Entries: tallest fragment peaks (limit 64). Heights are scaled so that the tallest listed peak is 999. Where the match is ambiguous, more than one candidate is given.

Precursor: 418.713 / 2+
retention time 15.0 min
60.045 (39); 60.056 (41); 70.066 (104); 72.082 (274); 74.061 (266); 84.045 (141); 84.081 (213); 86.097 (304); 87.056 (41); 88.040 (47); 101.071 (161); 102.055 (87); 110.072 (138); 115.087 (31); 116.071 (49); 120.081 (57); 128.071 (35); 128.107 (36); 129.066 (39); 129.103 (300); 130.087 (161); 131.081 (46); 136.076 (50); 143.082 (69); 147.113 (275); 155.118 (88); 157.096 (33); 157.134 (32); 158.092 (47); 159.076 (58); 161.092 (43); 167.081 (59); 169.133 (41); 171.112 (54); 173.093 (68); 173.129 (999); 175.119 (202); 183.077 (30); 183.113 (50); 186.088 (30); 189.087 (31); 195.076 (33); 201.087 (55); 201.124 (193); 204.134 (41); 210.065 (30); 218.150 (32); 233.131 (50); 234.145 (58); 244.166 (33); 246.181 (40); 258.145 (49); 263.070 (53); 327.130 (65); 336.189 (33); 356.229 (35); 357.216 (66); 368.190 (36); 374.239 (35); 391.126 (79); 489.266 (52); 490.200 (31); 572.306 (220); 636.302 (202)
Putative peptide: TVM(+15.99)DQVK
Confidence in the match: confident, 99%
Mods: oxidation on M3; Chemical formula: C34H61N9O13S; Share of listed intensity explained: 62%; Backbone bonds with an ion: 6 of 6; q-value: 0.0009; Protein: EGF-like domain-containing protein (gldi-2, Q7JP80); Taxon: Caenorhabditis elegans; Measured neutral mass: 835.411 Da; Stretches of unproven order: none
Peak annotations:
immonium V	72.082
a1+	74.061
immonium Q-NH3	84.045
immonium K-NH3	84.081
immonium D	88.040
immonium Q	101.071
y1-H2O+	129.103
y1-NH3+	130.087
y1+	147.113
a2+	173.129
b2-H2O+	183.113
b2+	201.124
y2+	246.181
internal M(+15.99)D	263.070
y6-CH4SO++	336.189
y3-H2O+	356.229
y3-NH3+	357.216
y6++	368.190
y3+	374.239
internal M(+15.99)DQ	391.126
y4+	489.266
internal VM(+15.99)DQ	490.200
y5-CH4SO+	572.306
y5+	636.302

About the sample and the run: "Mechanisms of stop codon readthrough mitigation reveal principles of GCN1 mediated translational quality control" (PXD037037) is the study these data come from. The study's record names Caenorhabditis elegans and Homo sapiens. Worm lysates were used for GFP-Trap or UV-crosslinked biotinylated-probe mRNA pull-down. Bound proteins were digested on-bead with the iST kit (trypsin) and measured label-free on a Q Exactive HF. Digest: trypsin. Setup: Q Exactive HF, HCD.